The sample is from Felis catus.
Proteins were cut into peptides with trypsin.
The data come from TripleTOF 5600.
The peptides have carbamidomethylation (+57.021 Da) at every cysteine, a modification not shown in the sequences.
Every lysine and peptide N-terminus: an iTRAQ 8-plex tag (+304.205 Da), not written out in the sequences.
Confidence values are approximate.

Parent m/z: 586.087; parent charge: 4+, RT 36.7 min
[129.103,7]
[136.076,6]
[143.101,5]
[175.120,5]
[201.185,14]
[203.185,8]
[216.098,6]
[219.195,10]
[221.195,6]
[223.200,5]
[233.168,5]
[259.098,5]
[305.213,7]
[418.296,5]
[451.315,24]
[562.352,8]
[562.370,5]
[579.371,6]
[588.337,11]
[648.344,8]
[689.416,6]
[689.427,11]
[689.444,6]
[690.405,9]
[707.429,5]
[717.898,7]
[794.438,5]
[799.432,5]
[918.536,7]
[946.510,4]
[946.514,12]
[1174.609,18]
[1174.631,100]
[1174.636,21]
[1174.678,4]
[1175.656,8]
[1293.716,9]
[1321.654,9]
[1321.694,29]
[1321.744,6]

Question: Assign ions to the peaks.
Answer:
305.213: whole tag
451.315: y1
562.352: y2-NH3
579.371: y2
689.416: y3-H2O
689.427: b3
690.405: y3-NH3
707.429: y3
717.898: b9++
946.514: b5
1174.636: b7
1321.694: b8

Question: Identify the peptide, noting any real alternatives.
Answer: RLDQELDFILSQQK (confident)

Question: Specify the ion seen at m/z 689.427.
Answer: The peak at m/z 689.427 is b3: the first 3 residues (RLD), charge 1+.

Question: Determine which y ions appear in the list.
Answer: y1, y2 and y3.

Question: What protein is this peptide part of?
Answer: Nucleoporin NSP1-like C-terminal domain-containing protein (NUP62, A0ABI7Z3C0), residues 392 to 405.